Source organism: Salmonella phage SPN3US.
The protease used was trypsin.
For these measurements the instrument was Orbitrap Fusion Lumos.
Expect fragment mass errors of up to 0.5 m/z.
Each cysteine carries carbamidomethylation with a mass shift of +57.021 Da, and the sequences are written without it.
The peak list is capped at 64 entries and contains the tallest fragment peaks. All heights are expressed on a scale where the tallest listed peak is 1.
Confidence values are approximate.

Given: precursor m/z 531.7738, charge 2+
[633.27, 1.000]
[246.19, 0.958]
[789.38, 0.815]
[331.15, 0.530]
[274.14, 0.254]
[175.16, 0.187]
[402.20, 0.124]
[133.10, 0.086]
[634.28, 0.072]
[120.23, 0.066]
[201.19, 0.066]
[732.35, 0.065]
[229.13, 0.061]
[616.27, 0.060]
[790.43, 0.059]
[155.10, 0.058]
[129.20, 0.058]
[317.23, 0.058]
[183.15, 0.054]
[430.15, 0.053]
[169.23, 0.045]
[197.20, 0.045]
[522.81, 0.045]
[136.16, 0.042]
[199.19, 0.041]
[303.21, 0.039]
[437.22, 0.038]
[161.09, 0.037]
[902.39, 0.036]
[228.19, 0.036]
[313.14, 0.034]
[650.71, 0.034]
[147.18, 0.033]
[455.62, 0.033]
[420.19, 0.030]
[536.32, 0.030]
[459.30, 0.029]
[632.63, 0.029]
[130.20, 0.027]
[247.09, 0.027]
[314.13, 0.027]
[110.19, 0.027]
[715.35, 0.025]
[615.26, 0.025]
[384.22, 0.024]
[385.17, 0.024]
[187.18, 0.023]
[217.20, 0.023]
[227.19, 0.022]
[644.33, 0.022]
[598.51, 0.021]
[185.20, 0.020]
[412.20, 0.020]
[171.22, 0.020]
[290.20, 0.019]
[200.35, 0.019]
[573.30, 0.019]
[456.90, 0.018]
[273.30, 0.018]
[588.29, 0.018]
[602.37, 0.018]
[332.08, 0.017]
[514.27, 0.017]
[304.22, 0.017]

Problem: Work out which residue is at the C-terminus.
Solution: Arginine, symbol R.

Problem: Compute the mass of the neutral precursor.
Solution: The neutral mass is 1061.533 Da, from (m/z − 1.00728) × 2.

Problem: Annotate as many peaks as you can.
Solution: 175.16 = y(1), 290.20 = y(2), 437.22 = y(3), 536.32 = y(4), 633.27 = y(5), 732.35 = y(6), 789.38 = y(7), 902.39 = y(8), 274.14 = b(2), 331.15 = b(3), 430.15 = b(4), 420.19 = y(3)-NH3, 615.26 = y(5)-H2O, 616.27 = y(5)-NH3, 715.35 = y(6)-NH3, 313.14 = b(3)-H2O, 412.20 = b(4)-H2O, 133.10 = a(1), 246.19 = a(2), 303.21 = a(3), 402.20 = a(4), 634.28 = y(5) 13C, 790.43 = y(7) 13C

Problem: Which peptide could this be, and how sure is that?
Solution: CIGVPVFDR (0.99)